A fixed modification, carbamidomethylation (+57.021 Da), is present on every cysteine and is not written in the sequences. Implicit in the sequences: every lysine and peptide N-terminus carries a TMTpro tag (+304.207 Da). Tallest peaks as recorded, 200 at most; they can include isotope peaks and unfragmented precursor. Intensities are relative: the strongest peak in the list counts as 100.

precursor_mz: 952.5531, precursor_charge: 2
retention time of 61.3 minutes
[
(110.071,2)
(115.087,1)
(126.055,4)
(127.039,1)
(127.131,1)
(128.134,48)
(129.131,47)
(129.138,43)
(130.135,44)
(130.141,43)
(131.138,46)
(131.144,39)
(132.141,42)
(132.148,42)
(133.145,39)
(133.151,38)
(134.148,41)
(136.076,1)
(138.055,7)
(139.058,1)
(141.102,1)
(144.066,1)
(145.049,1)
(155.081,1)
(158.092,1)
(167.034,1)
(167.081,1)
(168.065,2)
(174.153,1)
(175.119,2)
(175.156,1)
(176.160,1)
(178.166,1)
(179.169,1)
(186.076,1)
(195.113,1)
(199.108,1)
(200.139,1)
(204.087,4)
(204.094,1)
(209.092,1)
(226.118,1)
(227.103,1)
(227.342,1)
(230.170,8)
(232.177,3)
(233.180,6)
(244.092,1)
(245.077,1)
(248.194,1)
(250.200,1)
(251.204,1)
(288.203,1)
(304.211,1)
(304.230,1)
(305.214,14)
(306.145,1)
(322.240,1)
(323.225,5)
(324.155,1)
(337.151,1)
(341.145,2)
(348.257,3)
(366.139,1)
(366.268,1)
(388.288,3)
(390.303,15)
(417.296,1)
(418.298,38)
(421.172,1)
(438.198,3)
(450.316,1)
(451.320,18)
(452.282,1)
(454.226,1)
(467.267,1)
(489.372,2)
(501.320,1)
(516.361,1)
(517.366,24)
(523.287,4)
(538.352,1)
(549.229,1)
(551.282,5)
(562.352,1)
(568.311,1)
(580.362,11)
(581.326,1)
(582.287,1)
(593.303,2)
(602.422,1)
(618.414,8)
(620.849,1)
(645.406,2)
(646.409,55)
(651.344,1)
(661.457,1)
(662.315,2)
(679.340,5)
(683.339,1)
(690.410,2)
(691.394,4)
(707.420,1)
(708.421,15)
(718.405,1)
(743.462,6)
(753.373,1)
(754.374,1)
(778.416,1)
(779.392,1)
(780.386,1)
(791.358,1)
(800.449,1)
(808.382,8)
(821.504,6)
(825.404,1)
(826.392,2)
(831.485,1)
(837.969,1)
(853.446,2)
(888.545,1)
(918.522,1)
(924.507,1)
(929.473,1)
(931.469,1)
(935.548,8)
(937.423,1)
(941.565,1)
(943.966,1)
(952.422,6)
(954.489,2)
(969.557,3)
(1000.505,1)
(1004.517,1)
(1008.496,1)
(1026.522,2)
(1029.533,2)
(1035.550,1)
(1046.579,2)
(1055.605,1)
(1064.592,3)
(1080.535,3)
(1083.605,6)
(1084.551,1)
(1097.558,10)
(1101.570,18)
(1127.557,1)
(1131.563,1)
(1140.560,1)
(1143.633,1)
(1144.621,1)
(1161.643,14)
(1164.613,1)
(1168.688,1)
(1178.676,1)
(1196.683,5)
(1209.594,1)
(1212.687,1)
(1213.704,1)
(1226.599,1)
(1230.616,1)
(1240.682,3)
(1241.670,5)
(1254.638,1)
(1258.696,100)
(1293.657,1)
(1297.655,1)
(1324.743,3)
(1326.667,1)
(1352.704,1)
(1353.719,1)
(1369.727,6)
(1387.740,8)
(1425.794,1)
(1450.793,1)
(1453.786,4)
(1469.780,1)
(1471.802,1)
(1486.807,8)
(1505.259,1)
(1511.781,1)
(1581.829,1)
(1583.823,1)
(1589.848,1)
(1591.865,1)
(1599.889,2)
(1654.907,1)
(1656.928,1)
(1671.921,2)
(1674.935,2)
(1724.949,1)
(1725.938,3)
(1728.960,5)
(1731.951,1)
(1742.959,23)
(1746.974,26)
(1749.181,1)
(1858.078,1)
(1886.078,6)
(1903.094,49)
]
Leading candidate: IVEPPENIQEK, probability 99%
Formula: C73[13C]14H144N16[15N]4O26
Calculated monoisotopic mass: 1903.0912 Da
Mass error: +0.2 ppm
Share of listed intensity explained: 76%
Bond coverage: 10 of 10
Protein's organism: Rattus norvegicus
Stretches of unproven order: none
Ion assignments: [(127.131, "reporter ion"), (128.134, "reporter ion"), (129.131, "reporter ion"), (129.138, "reporter ion"), (130.135, "reporter ion"), (130.141, "reporter ion"), (131.138, "reporter ion"), (131.144, "reporter ion"), (132.141, "reporter ion"), (132.148, "reporter ion"), (133.145, "reporter ion"), (133.151, "reporter ion"), (134.148, "reporter ion"), (195.113, "int PP"), (199.108, "int EP-CO"), (209.092, "int EP-H2O"), (227.103, "int EP"), (244.092, "int EN"), (305.214, "tag ion"), (306.145, "int EPP-H2O"), (324.155, "int EPP"), (341.145, "int PEN"), (390.303, "a1"), (418.298, "b1"), (438.198, "int PPEN"), (451.320, "y1"), (454.226, "int PENI"), (489.372, "a2"), (517.366, "b2"), (551.282, "int PPENI"), (562.352, "y2-H2O"), (580.362, "y2"), (581.326, "y7++"), (582.287, "int PENIQ"), (618.414, "a3"), (620.849, "y8-H2O++"), (646.409, "b3"), (679.340, "int PPENIQ"), (690.410, "y3-H2O"), (691.394, "y3-NH3"), (708.421, "y3"), (743.462, "b4"), (821.504, "y4"), (918.522, "y5-NH3"), (935.548, "y5"), (941.565, "a6"), (969.557, "b6"), (1046.579, "y6-H2O"), (1055.605, "a7"), (1064.592, "y6"), (1083.605, "b7"), (1143.633, "y7-H2O"), (1144.621, "y7-NH3"), (1161.643, "y7"), (1168.688, "a8"), (1178.676, "b8-H2O"), (1196.683, "b8"), (1240.682, "y8-H2O"), (1241.670, "y8-NH3"), (1258.696, "y8"), (1324.743, "b9"), (1369.727, "y9-H2O"), (1387.740, "y9"), (1425.794, "a10"), (1453.786, "b10"), (1469.780, "y10-NH3"), (1486.807, "y10")]

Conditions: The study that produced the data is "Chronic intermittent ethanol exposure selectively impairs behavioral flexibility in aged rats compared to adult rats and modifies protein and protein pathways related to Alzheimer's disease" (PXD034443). Sample organism: Rattus norvegicus. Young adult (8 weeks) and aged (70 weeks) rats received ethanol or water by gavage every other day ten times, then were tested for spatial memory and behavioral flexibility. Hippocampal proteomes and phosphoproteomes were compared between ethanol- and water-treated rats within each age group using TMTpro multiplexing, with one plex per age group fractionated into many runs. Conditions of this sample: material: hippocampus; time: aged (70 weeks old at start); tmt mix: ethanol gavage and water gavage rats; fraction: 21. The digest was prepared with trypsin. The mass spectrometer was Q Exactive HF.